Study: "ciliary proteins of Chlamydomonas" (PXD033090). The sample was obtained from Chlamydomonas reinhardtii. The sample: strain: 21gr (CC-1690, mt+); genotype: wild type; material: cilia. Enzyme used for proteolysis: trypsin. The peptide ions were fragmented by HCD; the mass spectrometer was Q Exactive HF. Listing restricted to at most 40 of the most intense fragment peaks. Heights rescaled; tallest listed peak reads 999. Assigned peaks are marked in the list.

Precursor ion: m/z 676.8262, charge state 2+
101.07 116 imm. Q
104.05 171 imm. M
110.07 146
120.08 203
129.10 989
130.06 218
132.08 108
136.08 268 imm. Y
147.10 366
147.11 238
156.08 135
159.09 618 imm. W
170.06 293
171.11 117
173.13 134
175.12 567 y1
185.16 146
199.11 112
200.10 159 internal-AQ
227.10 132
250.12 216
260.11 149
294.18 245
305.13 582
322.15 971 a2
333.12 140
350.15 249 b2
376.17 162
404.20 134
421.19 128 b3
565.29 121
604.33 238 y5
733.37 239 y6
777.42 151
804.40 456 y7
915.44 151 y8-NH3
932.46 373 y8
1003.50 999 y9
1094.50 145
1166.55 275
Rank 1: WYAQAELMNAR
Est. probability: 0.99
Modified residues: none; Share of listed intensity explained: 50%; Cleavages seen: 6 of 10; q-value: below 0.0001